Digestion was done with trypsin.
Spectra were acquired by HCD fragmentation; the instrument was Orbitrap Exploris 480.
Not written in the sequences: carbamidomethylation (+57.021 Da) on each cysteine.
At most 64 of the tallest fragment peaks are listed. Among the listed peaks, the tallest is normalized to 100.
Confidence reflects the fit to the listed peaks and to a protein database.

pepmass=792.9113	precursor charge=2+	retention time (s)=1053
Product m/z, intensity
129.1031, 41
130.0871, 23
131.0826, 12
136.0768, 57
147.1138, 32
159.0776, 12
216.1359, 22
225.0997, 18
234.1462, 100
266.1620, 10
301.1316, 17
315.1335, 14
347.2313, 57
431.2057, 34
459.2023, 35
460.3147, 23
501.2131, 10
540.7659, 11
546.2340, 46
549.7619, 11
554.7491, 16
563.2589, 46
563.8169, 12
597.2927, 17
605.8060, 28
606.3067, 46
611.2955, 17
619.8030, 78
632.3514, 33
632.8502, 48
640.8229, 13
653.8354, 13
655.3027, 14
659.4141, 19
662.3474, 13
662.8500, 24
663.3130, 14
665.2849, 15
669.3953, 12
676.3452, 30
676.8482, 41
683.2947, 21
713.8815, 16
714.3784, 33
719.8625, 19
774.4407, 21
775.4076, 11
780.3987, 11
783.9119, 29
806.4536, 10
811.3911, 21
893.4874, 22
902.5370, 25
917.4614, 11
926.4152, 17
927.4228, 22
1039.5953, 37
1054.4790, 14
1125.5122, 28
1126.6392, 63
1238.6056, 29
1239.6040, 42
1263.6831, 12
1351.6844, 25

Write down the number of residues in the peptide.
Length: 14 residues.

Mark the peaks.
234.1462: y2, 619.8030: b11^2+, 1126.6392: y10, 347.2313: y3, 136.0768: Y immonium, 632.8502: y11^2+ 13C, 563.2589: b10^2+, 546.2340: b5, 1239.6040: b11 13C, 129.1031: y1-18, 676.8482: b12^2+ 13C, 1039.5953: y9, 459.2023: b4, 431.2057: a4, 632.3514: y11^2+, 147.1138: y1, 676.3452: b12^2+, 783.9119: prec-18^2+, 1238.6056: b11, 1125.5122: b10, 1351.6844: b12, 902.5370: y8, 460.3147: y4, 130.0871: y1-17, 216.1359: y2-18, 683.2947: b6, 811.3911: b7, 774.4407: y7, 659.4141: y6, 719.8625: b13^2+, 225.0997: internal HS, 301.1316: internal YH, 611.2955: b11-17^2+, 926.4152: b8, 554.7491: b10-17^2+, 713.8815: y12^2+, 665.2849: b6-18, 1054.4790: b9, 315.1335: internal DQA, 655.3027: a6, 563.8169: y10^2+, 131.0826: a2, 1263.6831: y11, 159.0776: b2, 266.1620: internal HK

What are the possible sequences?
SAYHSHKDQALLSK, almost certain

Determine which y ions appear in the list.
y1, y2, y3, y4, y6, y7, y8, y9, y10, y11 and y12.

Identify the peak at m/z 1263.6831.
At m/z 1263.6831: y11, corresponding to the last 11 residues (HSHKDQALLSK), charge 1+.